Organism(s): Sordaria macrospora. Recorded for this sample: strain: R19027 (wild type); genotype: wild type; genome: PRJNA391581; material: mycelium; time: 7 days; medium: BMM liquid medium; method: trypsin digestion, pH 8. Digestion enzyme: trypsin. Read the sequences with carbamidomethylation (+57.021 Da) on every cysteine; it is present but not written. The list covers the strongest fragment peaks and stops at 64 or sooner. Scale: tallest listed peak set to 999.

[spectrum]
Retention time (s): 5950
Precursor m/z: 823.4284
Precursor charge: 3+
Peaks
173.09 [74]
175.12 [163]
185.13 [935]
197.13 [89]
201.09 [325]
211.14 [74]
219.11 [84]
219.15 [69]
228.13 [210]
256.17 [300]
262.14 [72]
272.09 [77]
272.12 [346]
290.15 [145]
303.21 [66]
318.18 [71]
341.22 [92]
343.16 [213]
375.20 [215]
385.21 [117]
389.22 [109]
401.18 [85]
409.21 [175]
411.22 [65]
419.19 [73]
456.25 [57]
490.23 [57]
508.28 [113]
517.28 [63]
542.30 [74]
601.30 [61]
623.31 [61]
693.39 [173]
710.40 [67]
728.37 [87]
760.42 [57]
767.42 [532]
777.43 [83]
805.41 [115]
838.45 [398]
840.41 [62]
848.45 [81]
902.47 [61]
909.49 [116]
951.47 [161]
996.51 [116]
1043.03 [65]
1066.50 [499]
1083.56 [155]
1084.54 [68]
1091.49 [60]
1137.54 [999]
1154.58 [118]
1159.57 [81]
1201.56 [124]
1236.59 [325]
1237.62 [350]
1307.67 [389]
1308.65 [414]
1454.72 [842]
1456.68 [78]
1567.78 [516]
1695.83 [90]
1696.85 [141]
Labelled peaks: 262.14: y2 | 409.21: y3 | 508.28: y4 | 693.39: y6 | 951.47: y8 | 1066.50: y9 | 1137.54: y10 | 1236.59: y11 | 1307.67: y12 | 1454.72: y13 | 1567.78: y14 | 1695.83: y15 | 848.45: y15++ | 185.13: b2 | 256.17: b3 | 385.21: b4 | 456.25: b5 | 805.41: y7-NH3 | 201.09: internal AE | 219.11: internal AF | 228.13: internal VQ | 272.12: internal AAE | 290.15: internal AAF | 318.18: internal AFV | 341.22: internal VQL | 343.16: internal AAEA | 375.20: internal FVQ | 389.22: internal QLF | 1696.85: y15 isotope
Assignment: LAAEAAFVQLFAVADEEGKVFDK (near certain)
Backbone bonds with an ion: 16 of 22
Species: Sordaria macrospora
Observed mass: 2467.263 Da
Stretches of unproven order: L1-A2, A6-V8, G18-K19, D22-K23